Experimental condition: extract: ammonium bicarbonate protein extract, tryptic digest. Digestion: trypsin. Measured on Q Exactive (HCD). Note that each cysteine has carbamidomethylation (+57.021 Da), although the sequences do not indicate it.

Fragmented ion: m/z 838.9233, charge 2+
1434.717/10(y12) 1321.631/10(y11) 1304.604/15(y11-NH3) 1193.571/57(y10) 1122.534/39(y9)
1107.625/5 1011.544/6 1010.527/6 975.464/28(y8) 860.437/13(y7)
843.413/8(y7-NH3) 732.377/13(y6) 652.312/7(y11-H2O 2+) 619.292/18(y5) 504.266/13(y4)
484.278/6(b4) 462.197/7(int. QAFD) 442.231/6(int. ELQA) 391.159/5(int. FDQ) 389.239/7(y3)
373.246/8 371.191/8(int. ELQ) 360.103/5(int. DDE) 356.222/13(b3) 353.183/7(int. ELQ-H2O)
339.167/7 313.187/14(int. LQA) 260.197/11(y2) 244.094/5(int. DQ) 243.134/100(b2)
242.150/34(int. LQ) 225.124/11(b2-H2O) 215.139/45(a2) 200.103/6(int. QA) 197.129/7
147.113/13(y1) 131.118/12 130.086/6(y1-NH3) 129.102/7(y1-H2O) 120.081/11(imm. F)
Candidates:
* LELQAFDQIDDEIK (firm)
Modified residues: none | Molecular formula: C74H117N17O27 | Bond coverage: 12 of 13 | Precursor neutral mass: 1675.832 Da